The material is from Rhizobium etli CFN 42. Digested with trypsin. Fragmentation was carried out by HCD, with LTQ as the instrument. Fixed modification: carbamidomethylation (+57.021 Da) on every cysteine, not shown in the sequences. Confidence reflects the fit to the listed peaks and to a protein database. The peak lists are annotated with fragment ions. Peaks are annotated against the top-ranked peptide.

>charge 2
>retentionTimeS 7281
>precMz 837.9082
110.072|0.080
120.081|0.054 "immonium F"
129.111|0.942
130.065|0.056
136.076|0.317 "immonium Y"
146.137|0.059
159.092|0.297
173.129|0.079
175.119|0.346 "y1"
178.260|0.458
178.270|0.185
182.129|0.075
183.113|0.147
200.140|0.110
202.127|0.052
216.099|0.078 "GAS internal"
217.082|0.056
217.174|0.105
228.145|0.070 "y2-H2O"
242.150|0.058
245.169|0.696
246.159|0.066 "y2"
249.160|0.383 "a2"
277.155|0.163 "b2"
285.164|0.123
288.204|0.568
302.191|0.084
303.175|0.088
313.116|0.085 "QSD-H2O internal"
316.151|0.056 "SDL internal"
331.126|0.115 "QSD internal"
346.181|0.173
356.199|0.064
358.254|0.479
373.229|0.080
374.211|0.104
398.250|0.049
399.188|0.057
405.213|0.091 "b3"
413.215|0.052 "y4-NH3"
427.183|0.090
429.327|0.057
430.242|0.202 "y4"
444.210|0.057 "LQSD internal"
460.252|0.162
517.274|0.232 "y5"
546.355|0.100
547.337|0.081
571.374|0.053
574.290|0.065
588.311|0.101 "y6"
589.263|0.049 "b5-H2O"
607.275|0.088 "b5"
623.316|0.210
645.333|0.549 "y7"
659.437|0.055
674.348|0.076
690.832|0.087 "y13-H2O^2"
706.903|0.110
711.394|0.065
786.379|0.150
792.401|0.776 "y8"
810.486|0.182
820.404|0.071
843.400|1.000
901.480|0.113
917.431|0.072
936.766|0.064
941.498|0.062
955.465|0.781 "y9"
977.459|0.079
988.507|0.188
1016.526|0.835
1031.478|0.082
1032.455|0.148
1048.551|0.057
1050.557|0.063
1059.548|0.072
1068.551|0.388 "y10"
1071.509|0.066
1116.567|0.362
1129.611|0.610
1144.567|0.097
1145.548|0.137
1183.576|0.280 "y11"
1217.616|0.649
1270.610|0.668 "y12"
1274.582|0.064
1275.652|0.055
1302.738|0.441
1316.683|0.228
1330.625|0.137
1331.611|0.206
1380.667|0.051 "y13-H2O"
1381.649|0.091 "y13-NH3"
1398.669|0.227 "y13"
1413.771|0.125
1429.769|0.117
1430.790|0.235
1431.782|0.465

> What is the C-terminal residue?
That is arginine (R).

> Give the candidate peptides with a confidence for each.
#1 YLQSDLYFGASPSAR: very strong